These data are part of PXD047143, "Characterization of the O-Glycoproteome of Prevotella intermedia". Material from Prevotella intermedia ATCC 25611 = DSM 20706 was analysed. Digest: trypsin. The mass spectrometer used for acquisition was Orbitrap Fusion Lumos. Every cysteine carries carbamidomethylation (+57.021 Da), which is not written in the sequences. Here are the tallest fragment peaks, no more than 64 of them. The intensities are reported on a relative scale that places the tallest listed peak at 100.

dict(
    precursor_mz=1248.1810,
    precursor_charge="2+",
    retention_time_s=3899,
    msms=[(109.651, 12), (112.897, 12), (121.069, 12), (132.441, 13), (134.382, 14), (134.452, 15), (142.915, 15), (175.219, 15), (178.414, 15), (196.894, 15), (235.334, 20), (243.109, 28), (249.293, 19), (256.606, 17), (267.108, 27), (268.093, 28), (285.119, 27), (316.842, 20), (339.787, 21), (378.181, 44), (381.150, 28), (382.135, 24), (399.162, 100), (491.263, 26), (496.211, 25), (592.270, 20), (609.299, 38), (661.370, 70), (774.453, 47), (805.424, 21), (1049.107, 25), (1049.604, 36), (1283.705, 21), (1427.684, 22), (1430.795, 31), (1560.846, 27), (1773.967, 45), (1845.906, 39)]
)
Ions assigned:
243.109: QN internal
267.108: b2-18
268.093: b2-17
285.119: b2
378.181: y3
381.150: b3-18
382.135: b3-17
399.162: b3
491.263: y4
496.211: b4
592.270: b5-17
609.299: b5
661.370: y6
774.453: y7
805.424: b7-18
1049.107: y19^2
1049.604: y19^2 iso1
1430.795: y13
1773.967: y16
Candidates, best first:
* (ac)-NQNPIITLETADKQLLGLICAK, 0.30
* other, 0.70
Precursor neutral mass: 2494.347 Da